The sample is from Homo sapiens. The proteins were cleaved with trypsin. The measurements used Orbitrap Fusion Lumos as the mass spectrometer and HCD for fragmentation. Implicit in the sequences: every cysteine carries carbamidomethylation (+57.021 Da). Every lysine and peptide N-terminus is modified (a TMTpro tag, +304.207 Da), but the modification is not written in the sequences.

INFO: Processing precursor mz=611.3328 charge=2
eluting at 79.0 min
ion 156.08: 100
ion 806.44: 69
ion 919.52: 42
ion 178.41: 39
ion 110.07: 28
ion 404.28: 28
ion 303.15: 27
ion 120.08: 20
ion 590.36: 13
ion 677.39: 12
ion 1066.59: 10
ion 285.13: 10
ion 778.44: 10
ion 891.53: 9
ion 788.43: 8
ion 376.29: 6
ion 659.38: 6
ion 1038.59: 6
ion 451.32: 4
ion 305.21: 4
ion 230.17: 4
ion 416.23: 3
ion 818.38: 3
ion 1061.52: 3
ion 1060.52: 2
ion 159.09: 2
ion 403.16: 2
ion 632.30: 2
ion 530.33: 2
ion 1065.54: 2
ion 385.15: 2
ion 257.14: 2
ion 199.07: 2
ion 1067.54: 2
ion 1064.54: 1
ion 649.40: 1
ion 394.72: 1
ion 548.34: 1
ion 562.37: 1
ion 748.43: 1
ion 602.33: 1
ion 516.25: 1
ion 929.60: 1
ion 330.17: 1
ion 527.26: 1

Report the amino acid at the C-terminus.
Histidine, i.e. H.

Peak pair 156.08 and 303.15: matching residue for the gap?
A difference of 147.07 is observed; it matches phenylalanine (F), residue mass 147.07.

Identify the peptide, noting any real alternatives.
VWSELFH (0.99)

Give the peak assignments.
156.08 = y1, 806.44 = b4, 919.52 = b5, 110.07 = imm(H), 404.28 = b1, 303.15 = y2, 120.08 = imm(F), 590.36 = b2, 677.39 = b3, 1066.59 = b6, 285.13 = y2-H2O, 778.44 = a4, 891.53 = a5, 788.43 = b4-H2O, 376.29 = a1, 659.38 = b3-H2O, 1038.59 = a6, 305.21 = tag ion, 416.23 = y3, 818.38 = y6, 159.09 = imm(W), 403.16 = internal WSE, 632.30 = y5, 385.15 = internal WSE-H2O, 649.40 = a3, 562.37 = a2, 602.33 = p-H2O²⁺, 516.25 = internal WSEL, 330.17 = internal SEL, 527.26 = y4-H2O